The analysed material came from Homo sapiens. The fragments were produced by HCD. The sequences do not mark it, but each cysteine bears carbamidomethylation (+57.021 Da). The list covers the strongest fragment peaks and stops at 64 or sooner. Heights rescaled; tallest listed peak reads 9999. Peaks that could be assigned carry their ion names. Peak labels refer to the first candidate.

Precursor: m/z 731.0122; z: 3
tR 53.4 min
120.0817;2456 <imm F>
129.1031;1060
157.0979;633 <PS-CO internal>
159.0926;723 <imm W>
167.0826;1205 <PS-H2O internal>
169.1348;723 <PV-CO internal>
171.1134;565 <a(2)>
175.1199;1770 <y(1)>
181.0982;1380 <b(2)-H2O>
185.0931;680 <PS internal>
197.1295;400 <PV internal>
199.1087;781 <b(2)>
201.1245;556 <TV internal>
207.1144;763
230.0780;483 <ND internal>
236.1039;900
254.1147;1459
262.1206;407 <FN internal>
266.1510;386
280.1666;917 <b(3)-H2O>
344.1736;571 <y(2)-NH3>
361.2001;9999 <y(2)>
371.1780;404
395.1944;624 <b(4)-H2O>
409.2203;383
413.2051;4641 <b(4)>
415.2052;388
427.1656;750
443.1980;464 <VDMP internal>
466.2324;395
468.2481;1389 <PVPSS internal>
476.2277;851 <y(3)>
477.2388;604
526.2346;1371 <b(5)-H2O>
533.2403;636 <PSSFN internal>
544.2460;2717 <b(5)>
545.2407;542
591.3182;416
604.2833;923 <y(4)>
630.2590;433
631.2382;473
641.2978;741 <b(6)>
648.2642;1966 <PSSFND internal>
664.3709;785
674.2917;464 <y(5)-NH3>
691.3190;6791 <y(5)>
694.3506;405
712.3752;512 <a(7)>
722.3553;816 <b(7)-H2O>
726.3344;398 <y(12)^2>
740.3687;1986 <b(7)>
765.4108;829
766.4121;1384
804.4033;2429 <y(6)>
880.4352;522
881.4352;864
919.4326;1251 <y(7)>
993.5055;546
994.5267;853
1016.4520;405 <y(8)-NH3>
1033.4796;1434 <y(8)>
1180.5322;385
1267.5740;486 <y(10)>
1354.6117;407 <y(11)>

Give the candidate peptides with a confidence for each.
PTVDMPVPSSFNDISQDWR, very strong

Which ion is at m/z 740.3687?
m/z 740.3687 is due to b(7), that is, the first 7 residues (PTVDMPV), charge 1+.

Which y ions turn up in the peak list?
y1, y2, y3, y4, y5, y6, y7, y8, y10, y11 and y12.

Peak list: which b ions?
b2, b4, b5, b6 and b7.

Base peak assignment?
m/z 361.2001 corresponds to y(2), i.e. the last 2 residues (WR), charge 1+.